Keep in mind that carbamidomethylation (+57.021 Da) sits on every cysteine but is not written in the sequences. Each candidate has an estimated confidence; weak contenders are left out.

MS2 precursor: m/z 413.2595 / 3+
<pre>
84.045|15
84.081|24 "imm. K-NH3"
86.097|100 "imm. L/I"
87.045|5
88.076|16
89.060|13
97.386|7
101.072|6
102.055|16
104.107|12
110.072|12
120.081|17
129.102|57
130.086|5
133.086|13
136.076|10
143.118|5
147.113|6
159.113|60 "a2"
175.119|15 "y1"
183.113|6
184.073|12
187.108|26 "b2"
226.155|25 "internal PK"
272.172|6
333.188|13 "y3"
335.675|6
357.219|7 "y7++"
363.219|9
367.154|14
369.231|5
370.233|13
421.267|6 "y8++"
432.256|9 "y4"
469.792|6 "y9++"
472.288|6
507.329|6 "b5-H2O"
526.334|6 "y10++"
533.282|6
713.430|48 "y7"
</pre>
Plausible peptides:
1. SVLPKPALVASR, 99%
Modified residues: none | Elemental formula: C56H100N16O15 | Observed mass: 1236.757 Da | Termini: one end was not made by the enzyme | Order not fixed by the main ion series: S1-V2, P6-L8, A10-S11

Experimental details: Material from Homo sapiens was analysed. Conditions of this sample: material: liver tissue; extract: insoluble fraction (RIPA pellet re-extraction). Proteins were subjected to digestion with trypsin. Which instrument and fragmentation? Q Exactive Plus and HCD.